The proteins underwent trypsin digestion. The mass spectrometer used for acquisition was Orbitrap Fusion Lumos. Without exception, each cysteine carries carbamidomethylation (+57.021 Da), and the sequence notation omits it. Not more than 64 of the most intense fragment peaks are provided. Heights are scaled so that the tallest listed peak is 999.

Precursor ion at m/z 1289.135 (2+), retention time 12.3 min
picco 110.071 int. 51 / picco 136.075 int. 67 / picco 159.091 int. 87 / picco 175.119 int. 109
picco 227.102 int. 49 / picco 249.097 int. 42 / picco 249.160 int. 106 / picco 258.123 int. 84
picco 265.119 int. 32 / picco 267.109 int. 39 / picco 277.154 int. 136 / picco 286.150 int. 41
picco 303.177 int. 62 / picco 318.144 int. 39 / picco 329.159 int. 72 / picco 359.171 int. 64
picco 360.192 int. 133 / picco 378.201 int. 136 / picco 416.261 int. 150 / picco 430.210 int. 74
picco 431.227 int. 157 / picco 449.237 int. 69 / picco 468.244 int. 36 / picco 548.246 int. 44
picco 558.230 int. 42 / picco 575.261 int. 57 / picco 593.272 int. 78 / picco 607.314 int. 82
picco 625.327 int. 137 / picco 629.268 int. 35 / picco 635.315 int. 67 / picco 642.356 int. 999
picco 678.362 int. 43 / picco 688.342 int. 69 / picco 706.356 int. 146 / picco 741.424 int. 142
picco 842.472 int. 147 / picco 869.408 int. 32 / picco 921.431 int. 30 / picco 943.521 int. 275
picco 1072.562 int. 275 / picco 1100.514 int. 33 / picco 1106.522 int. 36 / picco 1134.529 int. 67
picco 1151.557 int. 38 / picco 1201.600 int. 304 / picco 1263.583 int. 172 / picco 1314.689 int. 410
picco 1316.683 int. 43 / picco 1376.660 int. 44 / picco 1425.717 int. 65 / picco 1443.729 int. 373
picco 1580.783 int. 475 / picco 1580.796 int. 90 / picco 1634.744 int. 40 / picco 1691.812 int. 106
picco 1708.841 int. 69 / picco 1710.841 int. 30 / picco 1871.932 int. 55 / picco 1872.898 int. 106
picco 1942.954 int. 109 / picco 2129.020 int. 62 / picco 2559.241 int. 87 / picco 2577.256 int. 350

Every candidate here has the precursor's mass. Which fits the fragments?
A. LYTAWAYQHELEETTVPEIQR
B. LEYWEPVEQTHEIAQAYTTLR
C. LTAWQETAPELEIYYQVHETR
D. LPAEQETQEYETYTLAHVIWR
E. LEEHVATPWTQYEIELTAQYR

A
b and y ions matched to peaks: 26 for A, 1 for B, 2 for C, 1 for D and 1 for E.

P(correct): 99%
Fragment matches:
110.071 → imm. H
136.075 → imm. Y
159.091 → imm. W
175.119 → y1
227.102 → internal-PE
249.097 → internal-HE-18
249.160 → a2
258.123 → internal-AW
265.119 → internal-YT
267.109 → internal-HE
277.154 → b2
286.150 → y2-17
303.177 → y2
329.159 → internal-AWA
359.171 → internal-TAW
360.192 → b3-18
378.201 → b3
416.261 → y3
430.210 → internal-TAWA
431.227 → b4-18
449.237 → b4
468.244 → internal-PEIQ
558.230 → internal-YQHE
625.327 → y5-17
635.315 → b5
642.356 → y5
678.362 → a6
688.342 → b6-18
706.356 → b6
741.424 → y6
842.472 → y7
869.408 → b7
943.521 → y8
1072.562 → y9
1134.529 → b9
1201.600 → y10
1263.583 → b10
1314.689 → y11
1376.660 → b11
1425.717 → y12-18
1443.729 → y12
1580.796 → y13
1634.744 → b13
1691.812 → y14-17
1708.841 → y14
1871.932 → y15
1942.954 → y16
2129.020 → y17
2577.256 → prec